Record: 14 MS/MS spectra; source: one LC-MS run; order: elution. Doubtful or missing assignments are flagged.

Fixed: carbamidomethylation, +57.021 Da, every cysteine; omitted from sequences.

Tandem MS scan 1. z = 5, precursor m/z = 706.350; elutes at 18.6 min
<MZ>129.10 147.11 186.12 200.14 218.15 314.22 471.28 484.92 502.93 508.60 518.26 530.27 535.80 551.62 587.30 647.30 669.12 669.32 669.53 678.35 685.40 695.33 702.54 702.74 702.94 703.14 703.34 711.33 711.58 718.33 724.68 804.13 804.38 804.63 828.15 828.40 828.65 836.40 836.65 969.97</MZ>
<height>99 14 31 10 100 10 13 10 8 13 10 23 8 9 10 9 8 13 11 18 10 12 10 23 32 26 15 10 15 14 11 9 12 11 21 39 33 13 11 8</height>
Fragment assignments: [(147.11, "y(1)"), (218.15, "y(2)"), (518.26, "y(6)"), (647.30, "y(7)"), (718.33, "y(8)"), (587.30, "y(12)++"), (695.33, "y(14)++"), (530.27, "y(16)+++"), (724.68, "y(22)+++"), (669.12, "y(34)^5"), (186.12, "b(2)"), (314.22, "b(3)"), (685.40, "b(7)"), (471.28, "b(10)++"), (535.80, "b(11)++"), (678.35, "b(14)++"), (484.92, "b(15)+++"), (508.60, "b(16)+++"), (551.62, "b(17)+++"), (969.97, "b(20)++"), (129.10, "y(1)-H2O"), (200.14, "y(2)-H2O"), (702.54, "parent-H2O^5"), (702.74, "parent-NH3^5"), (669.32, "y(34)^5 iso1"), (669.53, "y(34)^5 iso2"), (702.94, "parent-NH3^5 iso1"), (703.14, "parent-NH3^5 iso2"), (703.34, "parent-NH3^5 iso3")]
Possible sequences:
- GKKGKADAGKEGNNPAENGDAKTDQAQKAEGAGDAK isolated at M+1 (confidence 90%)
Calculated monoisotopic mass: 3525.7044 Da
Source protein: Non-histone chromosomal protein HMG-17 (HMGN2, P05204)
Organism: Homo sapiens

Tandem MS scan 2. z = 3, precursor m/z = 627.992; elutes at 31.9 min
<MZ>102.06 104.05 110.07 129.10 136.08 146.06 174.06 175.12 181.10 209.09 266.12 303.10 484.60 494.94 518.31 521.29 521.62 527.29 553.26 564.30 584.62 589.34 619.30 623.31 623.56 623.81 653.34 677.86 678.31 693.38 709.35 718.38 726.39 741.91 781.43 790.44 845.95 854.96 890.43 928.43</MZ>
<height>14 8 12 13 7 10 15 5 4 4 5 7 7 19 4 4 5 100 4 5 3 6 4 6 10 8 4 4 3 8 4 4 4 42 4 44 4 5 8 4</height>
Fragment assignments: [(693.38, "y(14)++"), (741.91, "y(15)++"), (494.94, "y(15)+++"), (790.44, "y(16)++"), (854.96, "y(17)++"), (174.06, "b(1)"), (303.10, "b(2)"), (129.10, "y(1)-H2O"), (527.29, "y(10)-H2O++"), (781.43, "y(16)-H2O++"), (845.95, "y(17)-H2O++"), (146.06, "a(1)"), (102.06, "imm E"), (104.05, "imm M")]
Possible sequences:
- [Acetyl]-MEPPGGSLGPGRGTRDKK (confidence 60%)

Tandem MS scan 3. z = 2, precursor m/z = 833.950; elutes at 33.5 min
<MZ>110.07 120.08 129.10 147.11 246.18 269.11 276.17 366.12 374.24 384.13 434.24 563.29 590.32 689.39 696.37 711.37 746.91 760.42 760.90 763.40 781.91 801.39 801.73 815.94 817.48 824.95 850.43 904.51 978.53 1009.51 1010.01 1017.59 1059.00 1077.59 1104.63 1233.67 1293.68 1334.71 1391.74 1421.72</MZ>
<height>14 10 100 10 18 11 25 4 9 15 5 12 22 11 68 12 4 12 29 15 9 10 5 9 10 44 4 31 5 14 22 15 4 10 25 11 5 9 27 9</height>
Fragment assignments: [(147.11, "y(1)"), (246.18, "y(2)"), (374.24, "y(3)"), (590.32, "y(5)"), (689.39, "y(6)"), (817.48, "y(7)"), (904.51, "y(8)"), (1017.59, "y(9)"), (1104.63, "y(10)"), (1233.67, "y(11)"), (1334.71, "y(12)"), (1391.74, "y(13)"), (696.37, "y(13)++"), (760.42, "y(14)++"), (276.17, "b(2)"), (434.24, "b(4)"), (563.29, "b(5)"), (763.40, "b(7)"), (850.43, "b(8)"), (978.53, "b(9)"), (1077.59, "b(10)"), (1293.68, "b(12)"), (1421.72, "b(13)"), (711.37, "b(13)++"), (760.90, "b(14)++"), (129.10, "y(1)-H2O"), (824.95, "parent-H2O++"), (120.08, "imm F")]
Possible sequences:
- FKGTESISKVSEQVK (confidence 90%)
Calculated monoisotopic mass: 1665.8938 Da
Source protein: Peptidyl-prolyl cis-trans isomerase FKBP3 (FKBP3, Q00688)
Organism: Homo sapiens

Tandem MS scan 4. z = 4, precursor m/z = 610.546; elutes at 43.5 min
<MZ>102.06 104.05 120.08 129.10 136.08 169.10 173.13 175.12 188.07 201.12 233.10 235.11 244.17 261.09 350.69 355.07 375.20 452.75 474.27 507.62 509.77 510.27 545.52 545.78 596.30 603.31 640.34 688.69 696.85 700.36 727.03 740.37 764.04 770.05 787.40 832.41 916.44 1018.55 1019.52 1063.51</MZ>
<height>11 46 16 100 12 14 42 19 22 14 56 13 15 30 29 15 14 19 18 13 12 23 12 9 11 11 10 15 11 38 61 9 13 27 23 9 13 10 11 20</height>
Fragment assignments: [(175.12, "y(1)"), (375.20, "y(3)"), (474.27, "y(4)"), (603.31, "y(5)"), (700.36, "y(6)"), (350.69, "y(6)++"), (787.40, "y(7)"), (916.44, "y(8)"), (1063.51, "y(9)"), (596.30, "y(10)++"), (832.41, "y(15)++"), (688.69, "y(19)+++"), (727.03, "y(20)+++"), (545.52, "y(20)++++"), (770.05, "y(21)+++"), (261.09, "b(2)"), (233.10, "a(2)"), (102.06, "imm E"), (104.05, "imm M"), (120.08, "imm F"), (545.78, "y(20)++++ iso1")]
Possible sequences:
- MEN[Deamidated]GKSKGCGVVKFESPEVAER (confidence 99%)
Calculated monoisotopic mass: 2438.1570 Da
Source protein: Heterogeneous nuclear ribonucleoprotein M (HNRNPM, P52272)
Organism: Homo sapiens

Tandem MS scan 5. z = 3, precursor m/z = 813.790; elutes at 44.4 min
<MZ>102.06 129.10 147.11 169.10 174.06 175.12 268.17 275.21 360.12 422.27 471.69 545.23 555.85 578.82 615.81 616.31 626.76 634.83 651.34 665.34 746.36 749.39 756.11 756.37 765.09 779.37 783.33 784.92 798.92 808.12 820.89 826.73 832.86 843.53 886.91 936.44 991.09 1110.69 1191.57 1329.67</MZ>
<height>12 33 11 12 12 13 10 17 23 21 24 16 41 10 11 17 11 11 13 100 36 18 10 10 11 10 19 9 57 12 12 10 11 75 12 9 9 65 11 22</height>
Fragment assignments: [(147.11, "y(1)"), (275.21, "y(2)"), (843.53, "y(7)"), (422.27, "y(7)++"), (1110.69, "y(10)"), (555.85, "y(10)++"), (991.09, "y(17)++"), (756.11, "y(20)+++"), (174.06, "b(1)"), (360.12, "b(3)"), (615.81, "b(10)++"), (1329.67, "b(11)"), (665.34, "b(11)++"), (749.39, "b(13)++"), (798.92, "b(14)++"), (129.10, "y(1)-H2O"), (808.12, "parent-NH3+++"), (169.10, "int PA"), (268.17, "int VPA"), (102.06, "imm E")]
Possible sequences:
- [Acetyl]-MEGVEEKKKEVPAVPETLKKK (confidence 90%)
Calculated monoisotopic mass: 2438.3454 Da
Source protein: Large ribosomal subunit protein uL30 (RPL7, P18124)
Organism: Homo sapiens

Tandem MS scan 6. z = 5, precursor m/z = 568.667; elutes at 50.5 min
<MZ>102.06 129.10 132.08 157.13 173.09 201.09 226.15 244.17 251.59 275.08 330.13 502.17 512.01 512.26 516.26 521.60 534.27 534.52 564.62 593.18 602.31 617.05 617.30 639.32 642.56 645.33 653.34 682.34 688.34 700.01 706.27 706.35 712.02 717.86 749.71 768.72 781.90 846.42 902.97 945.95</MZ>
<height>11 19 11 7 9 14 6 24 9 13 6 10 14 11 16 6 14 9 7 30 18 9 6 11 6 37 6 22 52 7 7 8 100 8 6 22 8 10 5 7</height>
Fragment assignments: [(244.17, "y(2)"), (653.34, "y(11)++"), (717.86, "y(12)++"), (781.90, "y(13)++"), (521.60, "y(13)+++"), (846.42, "y(14)++"), (564.62, "y(14)+++"), (902.97, "y(15)++"), (602.31, "y(15)+++"), (645.33, "y(16)+++"), (688.34, "y(17)+++"), (712.02, "y(18)+++"), (749.71, "y(19)+++"), (768.72, "y(20)+++"), (275.08, "b(2)"), (593.18, "b(5)"), (706.27, "b(6)"), (129.10, "y(1)-H2O"), (226.15, "y(2)-H2O"), (173.09, "int AE-CO"), (201.09, "int AE"), (330.13, "int AEE"), (102.06, "imm E")]
Possible sequences:
- NCTCGLAEELEKEKSREQMSSQPK (confidence 99%)
Calculated monoisotopic mass: 2838.2946 Da
Source protein: Anamorsin (CIAPIN1, Q6FI81)
Organism: Homo sapiens

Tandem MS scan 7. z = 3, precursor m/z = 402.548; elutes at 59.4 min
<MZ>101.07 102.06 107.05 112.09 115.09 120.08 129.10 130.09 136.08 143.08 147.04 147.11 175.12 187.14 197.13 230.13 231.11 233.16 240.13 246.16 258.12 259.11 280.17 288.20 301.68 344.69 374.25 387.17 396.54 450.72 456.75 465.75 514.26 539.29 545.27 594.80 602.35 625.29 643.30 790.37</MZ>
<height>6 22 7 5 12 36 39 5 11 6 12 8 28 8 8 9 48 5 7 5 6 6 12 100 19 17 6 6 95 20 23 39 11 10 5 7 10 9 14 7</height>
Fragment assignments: [(175.12, "y(1)"), (288.20, "y(2)"), (280.17, "y(4)++"), (344.69, "y(5)++"), (465.75, "y(7)++"), (539.29, "y(8)++"), (456.75, "y(7)-H2O++"), (258.12, "b(2)-H2O"), (259.11, "b(2)-NH3"), (387.17, "b(3)-H2O"), (450.72, "b(7)-H2O++"), (101.07, "a(1)"), (396.54, "parent-H2O+++"), (514.26, "int IERD"), (102.06, "imm E"), (112.09, "imm R-NH3"), (120.08, "imm F")]
Possible sequences:
- QFEIERDLR (confidence 99%)
Calculated monoisotopic mass: 1204.6200 Da
Source protein: Craniofacial development protein 1 (CFDP1, Q9UEE9)
Organism: Homo sapiens

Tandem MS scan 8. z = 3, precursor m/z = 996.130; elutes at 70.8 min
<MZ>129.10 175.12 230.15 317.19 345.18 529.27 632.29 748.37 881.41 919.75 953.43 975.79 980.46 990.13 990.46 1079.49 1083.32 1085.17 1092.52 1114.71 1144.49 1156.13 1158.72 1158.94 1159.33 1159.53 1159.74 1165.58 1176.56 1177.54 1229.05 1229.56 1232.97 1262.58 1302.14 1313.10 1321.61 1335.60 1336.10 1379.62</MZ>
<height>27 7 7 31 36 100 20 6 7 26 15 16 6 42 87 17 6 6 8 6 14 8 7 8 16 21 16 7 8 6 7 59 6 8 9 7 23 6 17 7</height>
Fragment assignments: [(175.12, "y(1)"), (317.19, "y(3)"), (529.27, "y(5)"), (1079.49, "y(9)"), (1176.56, "y(10)"), (632.29, "y(11)++"), (1229.05, "y(22)++"), (1321.61, "y(24)++"), (881.41, "y(24)+++"), (919.75, "y(25)+++"), (953.43, "y(26)+++"), (230.15, "b(2)"), (345.18, "b(3)"), (1229.56, "b(22)++"), (1335.60, "b(24)++"), (1159.53, "y(10)-NH3"), (1313.10, "y(24)-NH3++"), (990.13, "parent-H2O+++"), (990.46, "parent-NH3+++"), (1336.10, "b(24)++ iso1")]
Possible sequences:
- KTN[Deamidated]GKGISCMNTTLSESPFKCDPDAAR (confidence 85%)
Calculated monoisotopic mass: 2985.3630 Da
Source protein: Inorganic pyrophosphatase (PPA1, Q15181)
Organism: Homo sapiens

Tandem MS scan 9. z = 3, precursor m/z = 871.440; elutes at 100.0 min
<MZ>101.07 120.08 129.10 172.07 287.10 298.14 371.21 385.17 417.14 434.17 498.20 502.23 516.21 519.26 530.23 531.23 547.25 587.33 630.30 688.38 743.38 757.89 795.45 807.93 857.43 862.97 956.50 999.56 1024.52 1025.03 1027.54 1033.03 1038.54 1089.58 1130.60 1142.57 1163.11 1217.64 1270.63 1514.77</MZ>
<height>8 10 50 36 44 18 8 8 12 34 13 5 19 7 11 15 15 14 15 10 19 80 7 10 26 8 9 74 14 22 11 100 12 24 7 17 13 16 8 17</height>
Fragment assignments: [(371.21, "y(3)"), (531.23, "y(4)"), (630.30, "y(5)"), (743.38, "y(6)"), (857.43, "y(7)"), (956.50, "y(8)"), (1027.54, "y(9)"), (1142.57, "y(10)"), (1270.63, "y(11)"), (1033.03, "y(18)++"), (1089.58, "y(19)++"), (1163.11, "y(20)++"), (172.07, "b(2)"), (287.10, "b(3)"), (434.17, "b(4)"), (547.25, "b(5)"), (129.10, "y(1)-H2O"), (1024.52, "y(18)-NH3++"), (417.14, "b(4)-NH3"), (530.23, "b(5)-NH3"), (519.26, "a(5)"), (101.07, "imm Q"), (120.08, "imm F"), (1025.03, "y(18)-NH3++ iso1")]
Possible sequences:
- NGDFLPTRLQAQQDAVNIVCHSK isolated at M+1 (confidence 90%)
Calculated monoisotopic mass: 2610.2973 Da
Source protein: 26S proteasome non-ATPase regulatory subunit 4 (PSMD4, P55036)
Organism: Homo sapiens
Probably co-isolated: KVPAESMPTLTPAFPR, charge 2, m/z 871.47; its peaks: y(5) 587.33, y(6) 688.38, y(9) 999.56, y(10) 1130.60, y(11) 1217.64, y(14) 1514.77

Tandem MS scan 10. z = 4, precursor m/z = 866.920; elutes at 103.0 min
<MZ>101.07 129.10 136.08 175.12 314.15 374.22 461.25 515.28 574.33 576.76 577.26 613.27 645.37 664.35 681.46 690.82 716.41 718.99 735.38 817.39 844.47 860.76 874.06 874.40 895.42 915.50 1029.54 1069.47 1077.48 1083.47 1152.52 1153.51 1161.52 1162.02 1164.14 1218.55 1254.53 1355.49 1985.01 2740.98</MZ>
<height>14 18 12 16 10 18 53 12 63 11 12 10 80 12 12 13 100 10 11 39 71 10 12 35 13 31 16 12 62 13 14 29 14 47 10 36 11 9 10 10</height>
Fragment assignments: [(175.12, "y(1)"), (374.22, "y(3)"), (461.25, "y(4)"), (574.33, "y(5)"), (645.37, "y(6)"), (716.41, "y(7)"), (844.47, "y(8)"), (915.50, "y(9)"), (1029.54, "y(10)"), (515.28, "y(10)++"), (664.35, "b(5)"), (735.38, "b(6)"), (895.42, "b(7)"), (1152.52, "b(9)"), (576.76, "b(9)++"), (690.82, "b(11)++"), (1077.48, "b(18)++"), (1161.52, "b(20)++"), (874.06, "b(23)+++"), (314.15, "int NAQ"), (101.07, "imm Q"), (136.08, "imm Y"), (577.26, "b(9)++ iso1"), (874.40, "b(23)+++ iso1"), (1153.51, "b(9) iso1"), (1162.02, "b(20)++ iso1")]
Possible sequences:
- KIYCVACQELDSDVDKDNPALNAQAALSQAR isolated at M+1 (confidence 85%)
Calculated monoisotopic mass: 3462.6508 Da
Source protein: Protein ZNRD2 (ZNRD2, O60232)
Organism: Homo sapiens

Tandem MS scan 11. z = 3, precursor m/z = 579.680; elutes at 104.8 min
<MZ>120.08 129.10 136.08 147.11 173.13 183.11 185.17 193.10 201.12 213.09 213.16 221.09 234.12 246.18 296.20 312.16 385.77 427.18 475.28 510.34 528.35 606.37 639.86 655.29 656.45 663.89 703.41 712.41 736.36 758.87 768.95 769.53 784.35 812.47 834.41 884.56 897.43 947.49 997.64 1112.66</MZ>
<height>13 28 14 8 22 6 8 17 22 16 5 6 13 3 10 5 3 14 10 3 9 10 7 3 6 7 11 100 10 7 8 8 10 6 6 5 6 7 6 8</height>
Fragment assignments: [(147.11, "y(1)"), (246.18, "y(2)"), (528.35, "y(5)"), (656.45, "y(6)"), (769.53, "y(7)"), (884.56, "y(8)"), (997.64, "y(9)"), (1112.66, "y(10)"), (606.37, "y(11)++"), (663.89, "y(12)++"), (712.41, "y(13)++"), (475.28, "y(13)+++"), (768.95, "y(14)++"), (812.47, "y(15)++"), (201.12, "b(2)"), (129.10, "y(1)-H2O"), (703.41, "y(13)-H2O++"), (183.11, "b(2)-H2O"), (296.20, "b(3)-H2O"), (173.13, "a(2)"), (213.09, "int PD"), (312.16, "int PDV"), (427.18, "int PDVD"), (655.29, "int PDVDLD")]
Possible sequences:
- ISIPDVDLDLKGPKVK (confidence 99%)
Calculated monoisotopic mass: 1736.0084 Da
Source protein: Neuroblast differentiation-associated protein AHNAK (AHNAK, Q09666)
Organism: Homo sapiens

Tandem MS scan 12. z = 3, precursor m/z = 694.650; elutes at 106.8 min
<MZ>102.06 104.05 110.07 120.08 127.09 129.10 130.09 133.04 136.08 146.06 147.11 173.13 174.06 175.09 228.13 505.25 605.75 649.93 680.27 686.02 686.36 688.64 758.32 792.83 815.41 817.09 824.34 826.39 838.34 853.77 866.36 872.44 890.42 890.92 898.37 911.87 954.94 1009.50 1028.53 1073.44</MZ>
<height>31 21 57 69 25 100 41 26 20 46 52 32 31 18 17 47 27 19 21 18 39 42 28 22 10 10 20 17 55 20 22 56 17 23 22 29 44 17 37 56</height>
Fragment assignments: [(147.11, "y(1)"), (815.41, "y(6)"), (872.44, "y(7)"), (1009.50, "y(8)"), (505.25, "y(8)++"), (890.42, "y(14)++"), (954.94, "y(15)++"), (174.06, "b(1)"), (1073.44, "b(8)"), (605.75, "b(9)++"), (758.32, "b(12)++"), (838.34, "b(13)++"), (911.87, "b(14)++"), (129.10, "y(1)-H2O"), (130.09, "y(1)-NH3"), (146.06, "a(1)"), (688.64, "parent-H2O+++"), (102.06, "imm E"), (104.05, "imm M"), (110.07, "imm H"), (120.08, "imm F"), (133.04, "imm C(cam)"), (890.92, "y(14)++ iso1")]
Possible sequences:
- [Acetyl]-MEEVRCPEHGTFCFLK (confidence 99%)
Calculated monoisotopic mass: 2080.9169 Da
Source protein: Transcription termination factor 2 (TTF2, Q9UNY4)
Organism: Homo sapiens

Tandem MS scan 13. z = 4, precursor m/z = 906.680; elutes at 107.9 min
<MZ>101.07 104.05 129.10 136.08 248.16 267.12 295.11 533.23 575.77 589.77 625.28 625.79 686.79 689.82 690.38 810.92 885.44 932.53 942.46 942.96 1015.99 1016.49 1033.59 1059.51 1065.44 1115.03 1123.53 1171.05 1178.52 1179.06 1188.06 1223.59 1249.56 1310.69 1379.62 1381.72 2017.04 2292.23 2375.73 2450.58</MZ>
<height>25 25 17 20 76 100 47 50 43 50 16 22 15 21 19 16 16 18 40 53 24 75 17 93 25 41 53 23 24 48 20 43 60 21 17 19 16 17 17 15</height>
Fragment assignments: [(248.16, "y(2)"), (932.53, "y(8)"), (1033.59, "y(9)"), (1310.69, "y(11)"), (1381.72, "y(12)"), (885.44, "y(15)++"), (942.46, "y(16)++"), (1015.99, "y(17)++"), (1059.51, "y(18)++"), (1123.53, "y(19)++"), (295.11, "b(2)"), (1065.44, "b(8)"), (533.23, "b(8)++"), (1178.52, "b(9)"), (589.77, "b(9)++"), (1249.56, "b(10)"), (625.28, "b(10)++"), (129.10, "y(1)-H2O"), (810.92, "y(14)-H2O++"), (1115.03, "y(19)-NH3++"), (1179.06, "y(20)-NH3++"), (267.12, "a(2)"), (101.07, "imm Q"), (104.05, "imm M"), (136.08, "imm Y"), (625.79, "b(10)++ iso1"), (942.96, "y(16)++ iso1"), (1016.49, "y(17)++ iso1")]
Possible sequences:
- MYEQQRDNLAQQSFNMEQANYTIQSLKDTK isolated at M+1 (confidence 80%)
- MYEQQRDNLAQ[Deamidated]QSFNMEQANYTIQSLKDTK (confidence 10%)
A deamidated peptide is hard to tell from a heavier isotope of the unmodified one.
Source protein: Charged multivesicular body protein 5 (CHMP5, Q9NZZ3)
Organism: Homo sapiens

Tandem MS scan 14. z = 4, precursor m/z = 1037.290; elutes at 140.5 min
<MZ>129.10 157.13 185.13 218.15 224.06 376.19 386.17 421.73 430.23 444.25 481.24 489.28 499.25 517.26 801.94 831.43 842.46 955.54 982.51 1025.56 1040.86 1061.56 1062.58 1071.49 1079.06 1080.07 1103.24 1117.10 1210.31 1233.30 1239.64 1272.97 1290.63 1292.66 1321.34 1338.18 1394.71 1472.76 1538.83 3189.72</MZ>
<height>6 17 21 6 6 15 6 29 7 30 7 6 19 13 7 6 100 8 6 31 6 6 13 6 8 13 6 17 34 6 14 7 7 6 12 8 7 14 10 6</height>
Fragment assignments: [(218.15, "y(2)"), (444.25, "y(4)"), (842.46, "y(8)"), (421.73, "y(8)++"), (955.54, "y(9)"), (1472.76, "y(13)"), (1025.56, "y(29)+++"), (1210.31, "y(34)+++"), (185.13, "b(2)"), (430.23, "b(5)"), (517.26, "b(6)"), (1071.49, "b(11)"), (129.10, "y(1)-H2O"), (499.25, "b(6)-H2O"), (157.13, "a(2)")]
Possible sequences:
- ALSGTSPDDVQPGPSVGPPSKDKDKVLPSFWIPSLTPEAK isolated at M+1 (confidence 85%)
- ALSGTSPDDVQ[Deamidated]PGPSVGPPSKDKDKVLPSFWIPSLTPEAK (confidence 5%)
A deamidated peptide is hard to tell from a heavier isotope of the unmodified one.
Calculated monoisotopic mass: 4144.1368 Da
Source protein: Nitric oxide synthase-interacting protein (NOSIP, Q9Y314)
Organism: Homo sapiens

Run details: The analysed material came from Homo sapiens. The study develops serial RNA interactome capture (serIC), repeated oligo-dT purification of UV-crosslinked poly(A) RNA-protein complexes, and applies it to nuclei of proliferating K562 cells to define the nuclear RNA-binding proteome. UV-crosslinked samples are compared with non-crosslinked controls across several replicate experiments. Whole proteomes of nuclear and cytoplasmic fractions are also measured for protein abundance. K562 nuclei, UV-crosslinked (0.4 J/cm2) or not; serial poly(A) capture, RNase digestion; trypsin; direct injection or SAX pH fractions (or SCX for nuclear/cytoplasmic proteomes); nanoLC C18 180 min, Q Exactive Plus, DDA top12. The sample: strain: K562; material: cytoplasmic fraction; extract: total protein; method: nanoLC-MS/MS Q Exactive Plus, data-dependent. Digestion protease: trypsin. Peptides were fragmented with HCD.